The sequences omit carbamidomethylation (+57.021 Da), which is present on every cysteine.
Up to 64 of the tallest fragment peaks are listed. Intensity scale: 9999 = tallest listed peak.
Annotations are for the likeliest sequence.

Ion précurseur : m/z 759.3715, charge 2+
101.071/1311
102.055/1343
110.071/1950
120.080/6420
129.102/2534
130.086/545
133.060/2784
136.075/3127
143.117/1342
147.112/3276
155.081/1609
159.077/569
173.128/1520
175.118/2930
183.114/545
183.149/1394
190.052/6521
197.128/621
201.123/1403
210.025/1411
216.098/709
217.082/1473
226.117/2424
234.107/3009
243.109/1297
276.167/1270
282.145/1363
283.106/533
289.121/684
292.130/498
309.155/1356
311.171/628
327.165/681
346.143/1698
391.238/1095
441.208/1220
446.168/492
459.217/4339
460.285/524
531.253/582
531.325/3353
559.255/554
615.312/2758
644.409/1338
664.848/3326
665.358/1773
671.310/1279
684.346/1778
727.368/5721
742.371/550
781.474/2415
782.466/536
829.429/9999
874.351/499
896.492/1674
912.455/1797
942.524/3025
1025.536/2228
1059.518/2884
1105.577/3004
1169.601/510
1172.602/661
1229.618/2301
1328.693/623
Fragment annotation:
175.118: y1 +R
276.167: y2 +T
460.285: y4 +AI
531.325: y5 +A
644.409: y6 +I
781.474: y7 +H
391.238: y7++
896.492: y8 +D
1025.536: y9 +E
1172.602: y10 +F
1229.618: y11 +G
615.312: y11++
1328.693: y12 +V
664.848: y12++
190.052: b1 +[+42.0106]-M[+15.9949]
289.121: b2 +V
346.143: b3 +G
282.145: b3-CH4SO
102.055: imm E
110.071: imm H
120.080: imm F
Proposed peptide: [+42.0106]-M[+15.9949]VGFEDHIAAITR
Conf.: high, 99%
Competing matches: none found
PTMs: acetylation on the N-terminus and oxidation on M1
Molecular formula: C66H104N18O21S
Calculated monoisotopic mass: 1516.7344 Da
Error: -3.9 ppm
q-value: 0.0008
Protein: V-type proton ATPase subunit B (vatB, Q76NU1)
Species: Dictyostelium discoideum
Order not fixed by the main ion series: A10-I11

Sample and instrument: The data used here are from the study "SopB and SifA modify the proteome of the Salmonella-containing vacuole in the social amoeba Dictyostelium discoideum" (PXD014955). The study covers Dictyostelium discoideum and Salmonella enterica subsp. enterica serovar Typhimurium str. 14028S. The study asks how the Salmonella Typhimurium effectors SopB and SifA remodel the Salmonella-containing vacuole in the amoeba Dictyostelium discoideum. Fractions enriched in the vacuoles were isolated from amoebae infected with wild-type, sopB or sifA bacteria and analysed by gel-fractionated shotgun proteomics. Conditions of this sample: fraction: gel slice 5. Peptides were generated by digestion with trypsin. Fragmentation: HCD; instrument: Q Exactive.